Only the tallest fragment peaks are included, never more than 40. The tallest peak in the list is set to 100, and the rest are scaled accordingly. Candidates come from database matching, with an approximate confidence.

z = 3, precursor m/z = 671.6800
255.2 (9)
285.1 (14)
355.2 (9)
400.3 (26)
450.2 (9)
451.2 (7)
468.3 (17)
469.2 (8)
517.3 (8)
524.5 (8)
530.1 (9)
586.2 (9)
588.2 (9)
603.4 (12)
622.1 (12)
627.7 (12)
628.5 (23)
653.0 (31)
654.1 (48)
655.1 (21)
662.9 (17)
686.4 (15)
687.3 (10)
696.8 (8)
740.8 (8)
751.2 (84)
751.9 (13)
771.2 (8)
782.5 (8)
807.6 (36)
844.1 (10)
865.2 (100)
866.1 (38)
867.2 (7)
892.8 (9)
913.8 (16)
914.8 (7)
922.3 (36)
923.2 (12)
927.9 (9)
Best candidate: (+57.02)-LNDLEEALQQAKEDLAR
Reliability: 65%
Measured neutral mass: 2012.018 Da
Assigned peaks: y15(2+) at 865.2, y13(2+) at 751.2, y14(2+) at 807.6, y16(2+) at 922.3, b3 at 400.3, y12(2+) at 686.4, b2 at 285.1, y5 at 603.4, y11(2+) at 622.1, y9(2+) at 530.1, y10(2+) or y5-17 at 586.2

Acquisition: The sample was sourced from Populus tremula x Populus alba. The sample: strain: INRA 717-1B4; material: leaf; extract: chitin bead affinity pull-down, SDS-PAGE gel slice in-gel tryptic digest. Protease: trypsin. Acquired on LTQ Orbitrap Velos. Fragment m/z values are accurate only to about 0.5.